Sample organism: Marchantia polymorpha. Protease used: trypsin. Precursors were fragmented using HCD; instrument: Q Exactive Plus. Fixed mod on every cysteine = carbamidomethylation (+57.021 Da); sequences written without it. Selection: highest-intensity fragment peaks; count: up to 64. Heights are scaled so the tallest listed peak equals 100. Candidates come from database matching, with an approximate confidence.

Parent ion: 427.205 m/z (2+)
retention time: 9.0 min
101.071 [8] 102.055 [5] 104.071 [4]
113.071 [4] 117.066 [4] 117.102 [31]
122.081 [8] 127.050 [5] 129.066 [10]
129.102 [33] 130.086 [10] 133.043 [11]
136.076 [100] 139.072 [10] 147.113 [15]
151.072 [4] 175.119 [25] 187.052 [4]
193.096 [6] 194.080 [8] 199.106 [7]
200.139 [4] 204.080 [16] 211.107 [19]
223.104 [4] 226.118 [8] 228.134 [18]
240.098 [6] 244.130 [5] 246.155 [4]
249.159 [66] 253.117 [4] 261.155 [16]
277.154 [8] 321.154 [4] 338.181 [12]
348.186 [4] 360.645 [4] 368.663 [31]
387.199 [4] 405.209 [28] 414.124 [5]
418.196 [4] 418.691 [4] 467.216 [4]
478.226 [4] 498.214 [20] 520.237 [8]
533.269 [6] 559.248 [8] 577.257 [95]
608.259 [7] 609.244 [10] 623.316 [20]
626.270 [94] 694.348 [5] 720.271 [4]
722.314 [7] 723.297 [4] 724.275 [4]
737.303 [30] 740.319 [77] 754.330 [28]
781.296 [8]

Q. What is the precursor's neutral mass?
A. (m/z − 1.00728) × 2 = 852.395 Da.

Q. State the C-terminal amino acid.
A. Lysine, i.e. K.

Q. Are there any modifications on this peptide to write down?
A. No, nothing to report.

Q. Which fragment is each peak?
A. 147.113 y1, 261.155 y2, 348.186 y3, 405.209 y4, 520.237 y5, 577.257 y6, 740.319 y7, 277.154 b2, 129.102 y1-H2O, 130.086 y1-NH3, 244.130 y2-NH3, 387.199 y4-H2O, 559.248 y6-H2O, 722.314 y7-H2O, 723.297 y7-NH3, 249.159 a2, 418.196 parent-H2O(2+), 418.691 parent-NH3(2+), 136.076 immonium Y

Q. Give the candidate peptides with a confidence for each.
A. IYGDGSNK, 0.99

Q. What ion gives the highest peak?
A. The annotation at m/z 136.076 is immonium Y, which stands for the immonium ion of tyrosine.